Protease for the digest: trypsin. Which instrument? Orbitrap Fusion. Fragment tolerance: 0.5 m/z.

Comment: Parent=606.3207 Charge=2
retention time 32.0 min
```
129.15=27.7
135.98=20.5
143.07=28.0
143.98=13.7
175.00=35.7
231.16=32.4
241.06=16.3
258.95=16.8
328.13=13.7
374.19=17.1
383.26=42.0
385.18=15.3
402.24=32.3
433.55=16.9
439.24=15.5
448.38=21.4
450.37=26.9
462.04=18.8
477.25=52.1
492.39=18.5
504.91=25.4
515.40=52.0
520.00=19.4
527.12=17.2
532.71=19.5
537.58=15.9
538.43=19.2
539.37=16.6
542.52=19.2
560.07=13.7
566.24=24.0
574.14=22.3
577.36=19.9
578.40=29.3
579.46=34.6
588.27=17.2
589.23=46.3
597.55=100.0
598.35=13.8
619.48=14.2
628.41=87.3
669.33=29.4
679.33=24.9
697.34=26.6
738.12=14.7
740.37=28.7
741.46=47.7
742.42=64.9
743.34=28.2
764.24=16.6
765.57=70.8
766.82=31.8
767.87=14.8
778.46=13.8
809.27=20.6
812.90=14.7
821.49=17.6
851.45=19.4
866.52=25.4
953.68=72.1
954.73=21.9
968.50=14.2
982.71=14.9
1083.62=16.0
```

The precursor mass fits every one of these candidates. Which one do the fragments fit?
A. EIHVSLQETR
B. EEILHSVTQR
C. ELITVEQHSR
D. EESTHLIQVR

Option D.

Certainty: secure
Explained peaks: 597.55 is precursor-H2O++, 628.41 is y5+, 953.68 is y8+, 765.57 is y6+, 477.25 is y8++, 515.40 is y4+, 383.26 is y6++, 175.00 is y1+, 231.16 is a2+, 402.24 is y3+, 669.33 is a6+, 697.34 is b6+, 866.52 is y7+, 679.33 is b6-H2O+, 566.24 is b5-H2O+, 954.73 is y8+ M+1, 241.06 is b2-H2O+, 385.18 is y3-NH3+, 328.13 is b3-H2O+